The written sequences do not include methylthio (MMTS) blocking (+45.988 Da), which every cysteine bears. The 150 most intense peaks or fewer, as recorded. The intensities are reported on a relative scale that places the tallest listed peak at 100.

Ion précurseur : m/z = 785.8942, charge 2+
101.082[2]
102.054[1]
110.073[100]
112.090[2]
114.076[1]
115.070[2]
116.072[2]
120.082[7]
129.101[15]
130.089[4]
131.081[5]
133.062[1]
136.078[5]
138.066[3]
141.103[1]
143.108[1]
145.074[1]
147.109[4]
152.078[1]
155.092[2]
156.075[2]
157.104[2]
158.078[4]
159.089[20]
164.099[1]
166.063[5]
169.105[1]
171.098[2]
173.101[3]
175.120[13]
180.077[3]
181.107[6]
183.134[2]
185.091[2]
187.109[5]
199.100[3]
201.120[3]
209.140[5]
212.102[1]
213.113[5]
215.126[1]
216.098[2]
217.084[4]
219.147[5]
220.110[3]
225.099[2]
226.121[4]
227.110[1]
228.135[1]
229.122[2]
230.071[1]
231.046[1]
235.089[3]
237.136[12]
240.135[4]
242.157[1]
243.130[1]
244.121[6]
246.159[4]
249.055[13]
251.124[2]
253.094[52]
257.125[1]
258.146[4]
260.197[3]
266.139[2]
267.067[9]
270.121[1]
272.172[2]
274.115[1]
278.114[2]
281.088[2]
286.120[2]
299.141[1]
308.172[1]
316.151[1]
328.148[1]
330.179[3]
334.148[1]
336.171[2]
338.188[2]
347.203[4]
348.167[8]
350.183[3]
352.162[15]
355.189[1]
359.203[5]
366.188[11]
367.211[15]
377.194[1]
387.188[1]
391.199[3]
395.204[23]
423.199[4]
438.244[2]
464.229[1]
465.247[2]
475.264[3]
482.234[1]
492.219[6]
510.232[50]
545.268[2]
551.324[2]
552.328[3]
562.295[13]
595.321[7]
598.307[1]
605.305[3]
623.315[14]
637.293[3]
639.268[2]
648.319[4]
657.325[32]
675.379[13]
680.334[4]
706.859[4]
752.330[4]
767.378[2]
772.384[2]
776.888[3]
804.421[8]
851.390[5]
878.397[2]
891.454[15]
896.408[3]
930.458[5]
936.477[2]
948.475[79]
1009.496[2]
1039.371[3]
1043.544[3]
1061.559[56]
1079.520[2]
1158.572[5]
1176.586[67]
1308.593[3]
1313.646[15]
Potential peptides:
- SAVHDIGSEISQTAR (confident, 99%)
Elemental formula: C64H107N21O25
Theoretical neutral mass: 1569.7747 Da
Backbone bonds with an ion: 13 of 14
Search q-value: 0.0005
Taxon: Solanum tuberosum
Neutral mass: 1569.774 Da
Order not shown by the fragments: S1-A2
Peaks accounted for: 110.07 -> Imm-H, 948.48 -> y9, 1176.59 -> y11, 1061.56 -> y10, 253.09 -> int HD, 510.23 -> b5, 657.33 -> y12²⁺, 395.20 -> b4, 891.45 -> y8, 1313.65 -> y12, 367.21 -> a4, 352.16 -> int VHD, 623.32 -> b6, 175.12 -> y1, 562.30 -> y5, 675.38 -> y6, 237.14 -> int VH, 804.42 -> y7, 595.32 -> a6, 492.22 -> b5-H2O, 131.08 -> a2, 209.14 -> int VH-CO, 1158.57 -> y11-H2O, 930.46 -> y9-H2O, 423.20 -> int AVHD, 240.14 -> b3-H2O, 648.32 -> y12-H2O²⁺, 258.15 -> b3, 246.16 -> y2, 347.20 -> y3, 706.86 -> y13²⁺, 217.08 -> int SE, 680.33 -> b7, 776.89 -> prec-H2O²⁺, 896.41 -> b9, 605.31 -> b6-H2O, 475.26 -> y4, 330.18 -> y3-NH3, 1043.54 -> y10-H2O, 1009.50 -> b10, 878.40 -> b9-H2O, 225.10 -> int HD-CO, 465.25 -> int VHDI, 216.10 -> int SQ, 545.27 -> y5-NH3, 102.05 -> Imm-E, 377.19 -> b4-H2O, 482.23 -> a5, 387.19 -> int IGSE, 308.17 -> int AVH

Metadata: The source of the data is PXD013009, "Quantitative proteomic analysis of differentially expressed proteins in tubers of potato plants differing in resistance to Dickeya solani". organism=Solanum tuberosum. Lyophilized tuber tissue solubilized in ammonium bicarbonate/SDS, acetone precipitated, Lys-C and trypsin digested; nanoACQUITY BEH C18 nano-LC (5-35% acetonitrile, 180 min) coupled to Q Exactive, data-dependent MS/MS. Recorded for this sample: material: tuber tissue. Proteins were proteolysed with trypsin. Data acquired on Q Exactive.